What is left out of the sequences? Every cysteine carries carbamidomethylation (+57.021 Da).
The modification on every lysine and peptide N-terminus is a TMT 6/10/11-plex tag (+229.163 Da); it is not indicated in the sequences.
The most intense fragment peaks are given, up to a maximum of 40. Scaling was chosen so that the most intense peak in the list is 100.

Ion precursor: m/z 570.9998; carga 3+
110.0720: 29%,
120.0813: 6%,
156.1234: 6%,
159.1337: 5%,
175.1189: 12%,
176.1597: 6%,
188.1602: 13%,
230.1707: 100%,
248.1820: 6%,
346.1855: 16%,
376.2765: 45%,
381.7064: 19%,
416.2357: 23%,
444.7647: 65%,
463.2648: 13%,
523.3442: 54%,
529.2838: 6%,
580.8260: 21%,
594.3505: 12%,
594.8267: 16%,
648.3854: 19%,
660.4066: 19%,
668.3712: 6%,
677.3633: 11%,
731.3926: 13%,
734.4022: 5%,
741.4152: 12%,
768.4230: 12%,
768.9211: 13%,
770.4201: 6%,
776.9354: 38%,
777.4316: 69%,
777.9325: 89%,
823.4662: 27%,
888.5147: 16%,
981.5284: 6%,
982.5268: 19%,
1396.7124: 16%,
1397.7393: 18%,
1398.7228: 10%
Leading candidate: ADKDYHFK [99%]
Modifications: only the fixed ones
Monoisotopic mass: 1709.9709 Da
Mass error: +3.9 ppm
Intensity explained: 47%
Source protein: Nucleophosmin (NPM1, P06748)
Location: 25-32
Taxon: Homo sapiens
Neutral mass: 1709.978 Da
Interpreted peaks: 110.0720: H immonium; 120.0813: F immonium; 230.1707: whole tag; 376.2765: y1; 416.2357: b2; 444.7647: b4(2+); 523.3442: y2; 594.8267: b6(2+); 648.3854: y6(2+); 660.4066: y3; 668.3712: b7(2+); 823.4662: y4; 888.5147: b4

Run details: The sample originates from Homo sapiens. Sample details: run type: fraction series; material: synovial tissue; mixed groups: rheumatoid arthritis pools and osteoarthritis pools; extract: high pH reversed-phase peptide fraction. The peptides result from digestion with trypsin. Instrument used: Q Exactive. Fragmentation used: HCD.